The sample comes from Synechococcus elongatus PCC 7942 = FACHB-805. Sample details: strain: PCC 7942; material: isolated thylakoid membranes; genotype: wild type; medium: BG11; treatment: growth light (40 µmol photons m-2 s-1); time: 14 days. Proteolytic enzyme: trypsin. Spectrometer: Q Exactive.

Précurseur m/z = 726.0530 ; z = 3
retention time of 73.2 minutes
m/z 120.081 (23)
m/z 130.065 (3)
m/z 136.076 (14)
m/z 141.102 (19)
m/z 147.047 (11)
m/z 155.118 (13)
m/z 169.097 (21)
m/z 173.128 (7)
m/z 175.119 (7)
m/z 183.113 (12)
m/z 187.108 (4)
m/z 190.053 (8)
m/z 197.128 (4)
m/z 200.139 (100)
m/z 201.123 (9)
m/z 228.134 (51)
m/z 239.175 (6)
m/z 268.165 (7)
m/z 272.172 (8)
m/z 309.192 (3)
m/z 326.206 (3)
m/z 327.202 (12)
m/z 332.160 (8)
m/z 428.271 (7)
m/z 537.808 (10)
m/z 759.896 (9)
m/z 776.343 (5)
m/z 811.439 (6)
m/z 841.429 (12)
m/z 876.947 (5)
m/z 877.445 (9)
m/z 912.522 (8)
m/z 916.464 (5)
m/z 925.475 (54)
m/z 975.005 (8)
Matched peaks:
200.14 → a2
925.48 → y16++
228.13 → b2
120.08 → F immonium
169.10 → internal PA
141.10 → internal PA-CO
136.08 → Y immonium
327.20 → b3
183.11 → internal SL-H2O
841.43 → y14++
537.81 → y9++
759.90 → y13++
877.45 → y15++ iso1
201.12 → internal SL
975.01 → y17++
272.17 → y2
332.16 → internal PAY
428.27 → y3
173.13 → internal SL-CO
268.17 → internal VPA
175.12 → y1
811.44 → y7-NH3
876.95 → y15++
916.46 → y16-H2O++
197.13 → internal VP
309.19 → b3-H2O
Match: NIVPAYSLEDFVASLERPR
Confidence in the match: 99%
Could also be: nothing close
Modified residues: none
Elemental formula: C98H154N26O30
Precursor mass error: +2.2 ppm
Explained intensity: 87%
Cleavages seen: 9 of 18
Order not shown by the fragments: N1-I2, S7-D10, F11-E16